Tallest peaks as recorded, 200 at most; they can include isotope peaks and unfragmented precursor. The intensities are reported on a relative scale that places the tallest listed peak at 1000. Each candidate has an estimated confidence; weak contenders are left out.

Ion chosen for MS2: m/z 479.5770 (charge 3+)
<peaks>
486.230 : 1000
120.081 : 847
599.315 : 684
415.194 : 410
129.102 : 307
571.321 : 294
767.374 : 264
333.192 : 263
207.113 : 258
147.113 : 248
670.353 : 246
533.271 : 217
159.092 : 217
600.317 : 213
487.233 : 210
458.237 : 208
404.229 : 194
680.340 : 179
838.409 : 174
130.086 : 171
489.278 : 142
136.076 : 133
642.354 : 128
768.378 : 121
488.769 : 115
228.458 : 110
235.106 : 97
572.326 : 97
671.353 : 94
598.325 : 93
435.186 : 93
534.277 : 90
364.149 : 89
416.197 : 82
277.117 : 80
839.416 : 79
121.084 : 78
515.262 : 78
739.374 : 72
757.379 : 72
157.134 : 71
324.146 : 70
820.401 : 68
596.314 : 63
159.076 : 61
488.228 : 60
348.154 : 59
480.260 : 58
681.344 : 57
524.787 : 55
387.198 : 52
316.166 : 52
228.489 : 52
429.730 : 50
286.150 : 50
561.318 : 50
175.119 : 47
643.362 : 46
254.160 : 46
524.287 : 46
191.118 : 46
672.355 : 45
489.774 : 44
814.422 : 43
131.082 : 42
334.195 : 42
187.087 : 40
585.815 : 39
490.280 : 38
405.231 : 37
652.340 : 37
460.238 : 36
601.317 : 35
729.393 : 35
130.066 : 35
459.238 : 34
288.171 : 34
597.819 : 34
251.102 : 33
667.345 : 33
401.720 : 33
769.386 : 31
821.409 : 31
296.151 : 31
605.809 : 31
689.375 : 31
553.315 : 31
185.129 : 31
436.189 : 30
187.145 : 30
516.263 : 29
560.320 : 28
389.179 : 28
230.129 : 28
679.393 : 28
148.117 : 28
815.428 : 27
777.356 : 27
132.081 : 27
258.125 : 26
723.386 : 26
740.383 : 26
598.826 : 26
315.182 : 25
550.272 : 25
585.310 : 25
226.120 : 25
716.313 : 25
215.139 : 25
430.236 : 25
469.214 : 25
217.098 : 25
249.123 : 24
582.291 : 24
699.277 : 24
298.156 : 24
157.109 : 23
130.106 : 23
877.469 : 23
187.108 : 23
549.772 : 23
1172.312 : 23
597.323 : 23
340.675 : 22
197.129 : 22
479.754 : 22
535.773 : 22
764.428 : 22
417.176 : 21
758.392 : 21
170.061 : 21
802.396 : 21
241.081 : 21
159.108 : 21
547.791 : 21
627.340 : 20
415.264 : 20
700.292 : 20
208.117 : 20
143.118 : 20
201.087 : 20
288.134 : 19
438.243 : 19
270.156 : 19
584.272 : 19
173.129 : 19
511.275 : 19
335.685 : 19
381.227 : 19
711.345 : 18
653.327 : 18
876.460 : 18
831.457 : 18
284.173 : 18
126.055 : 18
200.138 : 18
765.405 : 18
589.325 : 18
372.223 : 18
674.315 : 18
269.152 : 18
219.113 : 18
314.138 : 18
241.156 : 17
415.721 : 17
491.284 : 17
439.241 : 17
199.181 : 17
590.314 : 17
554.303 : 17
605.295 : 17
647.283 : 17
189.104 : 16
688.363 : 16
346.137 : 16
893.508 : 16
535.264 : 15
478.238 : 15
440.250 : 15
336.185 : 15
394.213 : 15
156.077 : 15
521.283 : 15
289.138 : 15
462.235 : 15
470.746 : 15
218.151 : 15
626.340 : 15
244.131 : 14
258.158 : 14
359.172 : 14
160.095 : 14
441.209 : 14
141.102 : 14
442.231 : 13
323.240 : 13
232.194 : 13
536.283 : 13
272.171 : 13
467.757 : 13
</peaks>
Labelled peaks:
y1: 147.113
y2: 333.192
y3: 404.229
y4: 533.271
y5: 680.340
y5^2: 340.675
y6: 767.374
y7: 838.409
b2: 286.150
b3: 415.194
b4: 486.230
b5: 599.315
b6: 670.353
b7: 757.379
y1-H2O: 129.102
y1-NH3: 130.086
y2-H2O: 315.182
y2-NH3: 316.166
y4-H2O: 515.262
y7-H2O: 820.401
b4-NH3^2: 235.106
b5-NH3: 582.291
b6-H2O: 652.340
b6-NH3: 653.327
b7-H2O: 739.374
a2: 258.158
a3: 387.198
a4: 458.237
a5: 571.321
a6: 642.354
a7: 729.393
internal AS-CO: 131.082
internal AL-CO: 157.134
internal AS: 159.076
internal AL: 185.129
internal EA: 201.087
internal AW-CO: 230.129
internal FE-CO: 249.123
internal AW: 258.125
internal FE: 277.117
internal SFE-H2O: 346.137
internal FEA: 348.154
internal SFE: 364.149
internal ASFE: 435.186
immonium F: 120.081
immonium W: 159.092
immonium F M+1: 121.084
y1-H2O M+1: 130.106
y1 M+1: 148.117
immonium W M+1: 160.095
y2 M+1: 334.195
y3 M+1: 405.231
b3 M+1: 416.197
internal ASFE M+1: 436.189
a4 M+1: 459.238
b4 M+1: 487.233
y4-H2O M+1: 516.263
y4 M+1: 534.277
a5 M+1: 572.326
b5 M+1: 600.317
b5 M+2: 601.317
a6 M+1: 643.362
b6 M+1: 671.353
b6 M+2: 672.355
y5 M+1: 681.344
b7-H2O M+1: 740.383
y6 M+1: 768.378
y6 M+2: 769.386
y7-H2O M+1: 821.409
y7 M+1: 839.416
Suggested sequence: REEALASFEAWK (0.99)
Chemical formula: C65H97N17O20
Theoretical neutral mass: 1435.7096 Da
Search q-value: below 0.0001
Protein match: Microtubule-associated protein 9 (MAP9, Q49MG5)
Species: Homo sapiens
Measured neutral mass: 1435.709 Da
Order not shown by the fragments: R1-E2

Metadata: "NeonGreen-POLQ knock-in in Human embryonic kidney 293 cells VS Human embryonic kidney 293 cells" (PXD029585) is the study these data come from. The sample derives from Homo sapiens. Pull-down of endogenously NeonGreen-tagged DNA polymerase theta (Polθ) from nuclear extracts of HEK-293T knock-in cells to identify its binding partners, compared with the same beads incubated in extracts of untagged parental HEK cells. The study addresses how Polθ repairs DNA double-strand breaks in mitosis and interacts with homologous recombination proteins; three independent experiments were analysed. Sample conditions: strain: HEK-293T; material: nuclear extract; extract: mNeonGreen-Trap immunoprecipitation. The protease used was trypsin. Spectra were recorded on Orbitrap Exploris 480 using HCD fragmentation.